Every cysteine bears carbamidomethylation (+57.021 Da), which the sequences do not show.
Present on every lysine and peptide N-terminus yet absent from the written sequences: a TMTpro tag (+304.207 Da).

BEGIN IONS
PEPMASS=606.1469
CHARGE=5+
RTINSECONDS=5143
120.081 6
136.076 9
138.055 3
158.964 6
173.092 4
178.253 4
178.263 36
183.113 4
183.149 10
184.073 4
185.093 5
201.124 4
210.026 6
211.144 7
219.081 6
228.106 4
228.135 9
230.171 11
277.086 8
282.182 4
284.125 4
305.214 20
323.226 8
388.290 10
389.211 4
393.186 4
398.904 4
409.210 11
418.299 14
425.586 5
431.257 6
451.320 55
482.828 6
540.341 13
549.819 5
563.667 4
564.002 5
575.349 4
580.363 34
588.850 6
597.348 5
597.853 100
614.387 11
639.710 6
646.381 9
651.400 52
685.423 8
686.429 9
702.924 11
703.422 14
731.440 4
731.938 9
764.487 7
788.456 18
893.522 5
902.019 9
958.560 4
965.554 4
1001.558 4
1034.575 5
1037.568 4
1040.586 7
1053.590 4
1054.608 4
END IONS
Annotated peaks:
183.149	int(PI-CO)
211.144	int(PI)
219.081	int(AM(ox))
228.135	int(NI)
277.086	int(M(ox)E)
305.214	intact tag
418.299	b1
451.320	y1
482.828	b3^2
540.341	b4^2
580.363	y2
588.850	b5-H2O^2
597.853	b5^2
646.381	b6^2
651.400	y3
702.924	b7^2
703.422	b7^2 iso1
731.440	b8^2
764.487	y4
788.456	b9^2
893.522	y5
902.019	b11^2
958.560	b12^2
Proposed peptide: LNKDDPIGNINLAM(ox)EIAEK
P(correct): 99%
Theoretical neutral mass: 3025.6940 Da
Mass error: +1.4 ppm
Matched intensity: 61%
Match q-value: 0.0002
From protein: Alpha-actinin-2 (Actn2, Q9JI91)
Species: Mus musculus
Observed mass: 3025.698 Da

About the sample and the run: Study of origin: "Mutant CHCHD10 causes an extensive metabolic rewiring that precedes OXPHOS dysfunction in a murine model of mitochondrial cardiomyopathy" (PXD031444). Sample organism: Mus musculus. Experimental condition: material: heart. Proteolytic enzyme: trypsin. Setup: Orbitrap Fusion Lumos, HCD.